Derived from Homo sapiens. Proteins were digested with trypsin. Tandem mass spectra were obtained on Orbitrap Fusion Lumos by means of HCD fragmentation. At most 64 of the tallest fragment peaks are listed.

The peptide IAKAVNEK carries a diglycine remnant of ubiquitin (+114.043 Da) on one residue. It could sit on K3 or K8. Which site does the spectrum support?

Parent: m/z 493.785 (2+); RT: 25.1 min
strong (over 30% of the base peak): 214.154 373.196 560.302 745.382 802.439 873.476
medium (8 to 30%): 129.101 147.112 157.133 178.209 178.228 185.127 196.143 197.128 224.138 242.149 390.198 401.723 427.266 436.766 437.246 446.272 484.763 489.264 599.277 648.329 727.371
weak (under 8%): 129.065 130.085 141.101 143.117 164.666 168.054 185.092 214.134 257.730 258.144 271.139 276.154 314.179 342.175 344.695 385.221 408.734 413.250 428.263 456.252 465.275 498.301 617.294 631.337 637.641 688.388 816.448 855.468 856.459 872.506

The ions b3 at 427.266, y4 at 489.264 and y5 at 560.302 fit K3 and not K8. Localized to K3: IAK[+114.0429]AVNEK.

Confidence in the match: 0.99
Assignments: {"y1": 147.11, "y2": 276.15, "y3": 390.20, "y4": 489.26, "y5": 560.30, "y6": 802.44, "y6++": 401.72, "y7": 873.48, "y7++": 437.25, "b2": 185.13, "b3": 427.27, "b4": 498.30, "y1-H2O": 129.10, "y1-NH3": 130.09, "y2-H2O": 258.14, "y7-H2O": 855.47, "a2": 157.13, "int. AK[+114.0429]A": 385.22, "int. K[+114.0429]AV": 413.25}